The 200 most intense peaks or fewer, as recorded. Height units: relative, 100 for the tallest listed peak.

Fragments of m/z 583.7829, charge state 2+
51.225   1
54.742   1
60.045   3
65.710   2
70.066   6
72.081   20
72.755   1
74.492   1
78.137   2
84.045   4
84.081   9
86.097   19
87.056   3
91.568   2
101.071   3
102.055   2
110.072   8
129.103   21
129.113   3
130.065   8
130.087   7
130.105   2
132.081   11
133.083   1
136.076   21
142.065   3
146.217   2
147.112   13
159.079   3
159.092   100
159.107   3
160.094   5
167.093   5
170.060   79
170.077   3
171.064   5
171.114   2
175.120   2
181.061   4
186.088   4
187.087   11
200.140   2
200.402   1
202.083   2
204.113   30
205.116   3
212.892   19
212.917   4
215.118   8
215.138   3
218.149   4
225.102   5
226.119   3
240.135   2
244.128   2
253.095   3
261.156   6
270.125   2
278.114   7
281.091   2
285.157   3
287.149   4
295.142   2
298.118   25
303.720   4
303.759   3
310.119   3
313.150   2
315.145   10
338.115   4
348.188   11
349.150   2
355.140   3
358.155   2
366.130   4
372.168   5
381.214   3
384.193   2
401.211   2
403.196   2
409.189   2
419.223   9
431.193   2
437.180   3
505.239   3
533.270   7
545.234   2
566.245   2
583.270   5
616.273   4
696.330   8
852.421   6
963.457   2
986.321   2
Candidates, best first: {"WQGVYNASNK": "very high"}
Mods: none
Calculated mass: 1165.5516 Da
Precursor mass error: -0.3 ppm
Share of listed intensity explained: 49%
Backbone bonds with an ion: 8 of 9
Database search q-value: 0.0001
Protein match: Gram-positive cocci surface proteins LPxTG domain-containing protein (R53137_KAKDMLNK_01483, A0ABM9N162)
Observed mass: 1165.551 Da
Residues whose order the peaks leave open: W1-Q2
Assignments: 60.045 = immonium S, 72.081 = immonium V, 84.045 = immonium Q-NH3, 84.081 = immonium K-NH3, 87.056 = immonium N, 101.071 = immonium Q, 129.103 = y(1)-H2O, 130.087 = y(1)-NH3, 136.076 = immonium Y, 147.112 = y(1), 159.092 = immonium W, 160.094 = immonium W isotope, 186.088 = int. QG, 202.083 = int. SN, 244.128 = y(2)-NH3, 261.156 = y(2), 278.114 = int. YN, 285.157 = int. QGV, 287.149 = a(2), 298.118 = b(2)-NH3, 315.145 = b(2), 348.188 = y(3), 349.150 = int. YNA, 355.140 = b(3)-NH3, 372.168 = b(3), 401.211 = y(4)-H2O, 419.223 = y(4), 533.270 = y(5), 696.330 = y(6), 852.421 = y(8), 963.457 = y(9)-NH3

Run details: Organism: Fructobacillus tropaeoli. Sample conditions: strain: CRL 2034; material: cell-free extract; medium: MRSf; time: 24 h growth; extract: size-exclusion chromatography selenium peak fraction, trypsin digest. Cleavage enzyme: trypsin. For these measurements the instrument was Q Exactive HF and fragmentation was done by HCD.